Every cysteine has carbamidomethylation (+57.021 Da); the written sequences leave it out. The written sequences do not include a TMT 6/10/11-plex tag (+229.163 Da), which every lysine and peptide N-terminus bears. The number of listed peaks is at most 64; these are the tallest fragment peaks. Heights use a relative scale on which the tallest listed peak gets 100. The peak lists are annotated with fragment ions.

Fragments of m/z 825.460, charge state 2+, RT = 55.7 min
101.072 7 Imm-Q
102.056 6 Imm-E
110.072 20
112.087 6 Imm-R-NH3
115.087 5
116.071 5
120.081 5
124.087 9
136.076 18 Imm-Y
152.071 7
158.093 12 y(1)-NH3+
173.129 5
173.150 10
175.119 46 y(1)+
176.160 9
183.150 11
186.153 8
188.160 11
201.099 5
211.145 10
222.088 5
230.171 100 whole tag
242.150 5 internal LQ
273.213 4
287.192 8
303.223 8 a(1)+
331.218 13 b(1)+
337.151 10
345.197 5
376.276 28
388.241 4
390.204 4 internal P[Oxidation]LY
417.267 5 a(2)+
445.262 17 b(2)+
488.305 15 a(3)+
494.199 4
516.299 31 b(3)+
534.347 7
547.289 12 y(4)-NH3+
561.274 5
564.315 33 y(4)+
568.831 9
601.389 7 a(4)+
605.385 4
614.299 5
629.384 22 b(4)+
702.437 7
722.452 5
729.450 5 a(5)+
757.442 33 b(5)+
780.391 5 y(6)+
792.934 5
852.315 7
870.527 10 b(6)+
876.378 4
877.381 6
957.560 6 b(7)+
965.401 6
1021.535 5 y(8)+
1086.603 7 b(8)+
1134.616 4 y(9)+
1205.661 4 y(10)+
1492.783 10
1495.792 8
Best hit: TNALQISEP[Oxidation]LYR
P(correct): 60%

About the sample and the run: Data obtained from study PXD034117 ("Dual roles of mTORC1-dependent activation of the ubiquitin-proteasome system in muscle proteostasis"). Taxon: Mus musculus. Proteins were subjected to digestion with trypsin. The data come from Q Exactive HF.